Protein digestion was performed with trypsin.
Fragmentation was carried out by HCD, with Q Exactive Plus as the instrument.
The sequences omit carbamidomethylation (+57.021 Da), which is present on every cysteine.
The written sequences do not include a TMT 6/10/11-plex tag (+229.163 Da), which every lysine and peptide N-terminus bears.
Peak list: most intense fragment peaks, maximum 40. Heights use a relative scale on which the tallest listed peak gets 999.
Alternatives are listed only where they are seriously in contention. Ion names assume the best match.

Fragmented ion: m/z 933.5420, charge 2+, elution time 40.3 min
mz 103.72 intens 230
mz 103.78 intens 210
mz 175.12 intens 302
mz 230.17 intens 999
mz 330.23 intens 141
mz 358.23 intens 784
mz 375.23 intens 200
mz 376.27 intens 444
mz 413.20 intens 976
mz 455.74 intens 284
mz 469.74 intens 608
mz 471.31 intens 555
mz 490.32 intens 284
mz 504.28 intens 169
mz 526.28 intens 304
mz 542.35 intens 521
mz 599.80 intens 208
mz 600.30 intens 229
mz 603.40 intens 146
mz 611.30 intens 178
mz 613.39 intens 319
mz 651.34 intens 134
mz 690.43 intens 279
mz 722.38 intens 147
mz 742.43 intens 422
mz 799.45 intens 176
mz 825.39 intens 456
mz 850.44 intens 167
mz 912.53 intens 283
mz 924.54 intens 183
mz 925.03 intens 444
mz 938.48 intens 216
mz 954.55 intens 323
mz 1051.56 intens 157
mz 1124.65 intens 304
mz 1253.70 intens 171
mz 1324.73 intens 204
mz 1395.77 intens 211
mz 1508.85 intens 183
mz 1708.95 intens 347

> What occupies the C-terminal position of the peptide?
K, that is, lysine.

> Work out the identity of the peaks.
230.17 is cleaved tag; 358.23 is b1; 471.31 is b2; 542.35 is b3; 376.27 is y1; 925.03 is precursor-NH3^2+; 742.43 is b5; 954.55 is y6; 613.39 is b4; 1124.65 is y8; 490.32 is y2; 912.53 is b7; 690.43 is y4; 1395.77 is y11; 1324.73 is y10; 924.54 is precursor-H2O^2+; 1508.85 is y12; 799.45 is b6; 1253.70 is y9; 603.40 is y3; 330.23 is a1

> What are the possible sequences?
QLAAEGITYSLNK 0.99
Looks chimeric with: EHDVDILM[Oxidation]VGGGM[Oxidation]GNCGAAFETVR (3+, m/z 932.77): 175.12 is y1; 375.23 is y3; 504.28 is y4; 611.30 is b3; 651.34 is y5; 722.38 is y6; 825.39 is b5; 850.44 is y8; 938.48 is b6; 1051.56 is b7